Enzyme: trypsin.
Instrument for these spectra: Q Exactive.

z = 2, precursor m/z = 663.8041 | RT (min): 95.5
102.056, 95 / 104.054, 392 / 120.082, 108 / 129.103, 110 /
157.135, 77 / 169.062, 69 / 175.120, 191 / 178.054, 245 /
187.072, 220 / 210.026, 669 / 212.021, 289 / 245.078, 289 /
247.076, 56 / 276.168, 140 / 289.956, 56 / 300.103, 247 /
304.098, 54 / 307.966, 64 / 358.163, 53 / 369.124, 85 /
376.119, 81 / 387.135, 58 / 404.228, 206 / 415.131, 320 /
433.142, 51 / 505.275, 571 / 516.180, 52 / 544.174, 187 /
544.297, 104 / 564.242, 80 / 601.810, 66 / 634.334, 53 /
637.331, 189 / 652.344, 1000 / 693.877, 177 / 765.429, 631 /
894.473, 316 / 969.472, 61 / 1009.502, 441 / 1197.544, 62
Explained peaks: 175.120 (y1+), 276.168 (y2+), 404.228 (y3+), 505.275 (y4+), 652.344 (y5+), 765.429 (y6+), 894.473 (y7+), 1009.502 (y8+), 187.072 (b2+), 433.142 (b4+), 634.334 (y5-H2O+), 169.062 (b2-H2O+), 300.103 (b3-H2O+), 415.131 (b4-H2O+), 544.174 (b5-H2O+), 102.056 (a1+), 245.078 (int DE), 247.076 (int MD), 304.098 (int GMD), 358.163 (int DEL), 376.119 (int MDE), 104.054 (M immonium), 120.082 (F immonium)
Interpretation: EGMDELFTQTR
Reliability: secure, 99%
Competing matches: none
Mods: none; Molecular formula: C55H87N15O21S; Mass error: +1.1 ppm; Intensity explained: 70%; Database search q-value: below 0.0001; Neutral mass: 1325.594 Da; Stretches of unproven order: E1-G2